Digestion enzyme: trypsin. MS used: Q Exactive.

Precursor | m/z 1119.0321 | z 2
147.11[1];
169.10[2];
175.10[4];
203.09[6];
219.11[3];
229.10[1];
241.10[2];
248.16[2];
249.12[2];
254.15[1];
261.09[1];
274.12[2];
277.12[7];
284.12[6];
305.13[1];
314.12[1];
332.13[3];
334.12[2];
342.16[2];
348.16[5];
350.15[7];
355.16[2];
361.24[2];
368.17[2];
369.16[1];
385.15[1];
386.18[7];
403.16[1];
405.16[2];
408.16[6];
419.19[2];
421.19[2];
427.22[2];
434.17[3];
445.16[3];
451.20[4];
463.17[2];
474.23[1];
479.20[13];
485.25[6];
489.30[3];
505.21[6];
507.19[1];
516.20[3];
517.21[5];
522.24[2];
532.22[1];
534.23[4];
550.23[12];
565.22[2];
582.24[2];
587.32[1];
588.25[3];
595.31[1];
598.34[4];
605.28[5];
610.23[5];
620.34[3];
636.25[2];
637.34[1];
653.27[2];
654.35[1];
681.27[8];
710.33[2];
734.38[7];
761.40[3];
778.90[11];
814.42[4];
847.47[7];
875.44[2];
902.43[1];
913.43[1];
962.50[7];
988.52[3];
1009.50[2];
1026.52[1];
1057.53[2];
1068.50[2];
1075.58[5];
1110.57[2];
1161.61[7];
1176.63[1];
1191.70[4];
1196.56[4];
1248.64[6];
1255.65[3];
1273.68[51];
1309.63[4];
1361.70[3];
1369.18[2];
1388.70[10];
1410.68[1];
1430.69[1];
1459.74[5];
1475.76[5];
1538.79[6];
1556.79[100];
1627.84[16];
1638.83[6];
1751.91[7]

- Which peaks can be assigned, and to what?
  147.11 is y1; 248.16 is y2; 361.24 is y3; 489.30 is y4; 620.34 is y5; 734.38 is y6; 847.47 is y7; 962.50 is y8; 1075.58 is y9; 1176.63 is y10; 1273.68 is y11; 637.34 is y11(2+); 1388.70 is y12; 1459.74 is y13; 1556.79 is y14; 778.90 is y14(2+); 1627.84 is y15; 814.42 is y15(2+); 203.09 is b2; 350.15 is b3; 479.20 is b4; 610.23 is b5; 681.27 is b6; 1538.79 is y14-H2O; 451.20 is a4; 582.24 is a5; 653.27 is a6; 169.10 is AP internal; 219.11 is AF internal; 261.09 is EM internal; 277.12 is FE internal; 284.12 is PAD internal; 314.12 is EMA-H2O internal; 332.13 is EMA internal; 348.16 is AFE internal; 355.16 is APAD internal; 408.16 is FEM internal; 427.22 is DPTL internal; 595.31 is PADPTL internal

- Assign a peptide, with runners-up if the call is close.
  - MAFEMAPADPTLDLNMQLTK (0.99)
Likely interfering peptide: FTHVLYNLSPAELYEQAIK (2+), giving 249.12 is b2; 386.18 is b3; 485.25 is b4; 598.34 is b5; 761.40 is b6; 875.44 is b7; 988.52 is b8; 1161.61 is y10; 1248.64 is y11; 1638.83 is y14; 1751.91 is y15